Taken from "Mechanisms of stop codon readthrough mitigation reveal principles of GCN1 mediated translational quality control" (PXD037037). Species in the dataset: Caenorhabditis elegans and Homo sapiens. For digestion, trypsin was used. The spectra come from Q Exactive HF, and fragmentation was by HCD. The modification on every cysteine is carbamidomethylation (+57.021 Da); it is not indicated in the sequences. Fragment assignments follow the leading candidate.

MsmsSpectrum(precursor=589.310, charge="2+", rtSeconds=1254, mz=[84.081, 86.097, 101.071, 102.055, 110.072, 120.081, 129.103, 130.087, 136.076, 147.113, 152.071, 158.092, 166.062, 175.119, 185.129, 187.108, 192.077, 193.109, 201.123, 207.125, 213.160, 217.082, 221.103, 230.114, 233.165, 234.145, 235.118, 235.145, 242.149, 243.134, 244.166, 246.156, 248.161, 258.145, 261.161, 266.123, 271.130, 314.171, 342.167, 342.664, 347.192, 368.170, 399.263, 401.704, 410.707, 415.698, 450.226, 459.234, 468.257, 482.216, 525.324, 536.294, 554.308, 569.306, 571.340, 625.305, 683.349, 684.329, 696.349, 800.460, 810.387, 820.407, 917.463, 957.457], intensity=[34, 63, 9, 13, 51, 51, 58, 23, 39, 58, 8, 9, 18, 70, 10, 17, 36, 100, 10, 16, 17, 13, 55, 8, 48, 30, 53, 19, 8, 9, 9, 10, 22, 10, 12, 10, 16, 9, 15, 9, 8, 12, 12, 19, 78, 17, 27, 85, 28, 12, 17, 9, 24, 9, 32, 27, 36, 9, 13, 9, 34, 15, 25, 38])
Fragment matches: {"y1": 147.113, "y2": 234.145, "y4": 468.257, "y5": 569.306, "y6": 683.349, "y7": 820.407, "y7++": 410.707, "y8": 917.463, "y8++": 459.234, "b2": 261.161, "y1-H2O": 129.103, "y1-NH3": 130.087, "y7-H2O++": 401.704, "y8-H2O++": 450.226, "a2": 233.165, "imm K-NH3": 84.081, "imm L/I": 86.097, "imm H": 110.072, "imm F": 120.081}
Shortlist:
- LFPHNTPHSK | near certain
Mods: none; Bonds covered: 7 of 9; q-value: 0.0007; Protein match: Asparagine synthetase [glutamine-hydrolyzing] (asns-2, Q21463); Protein positions: 485-494; Organism: Caenorhabditis elegans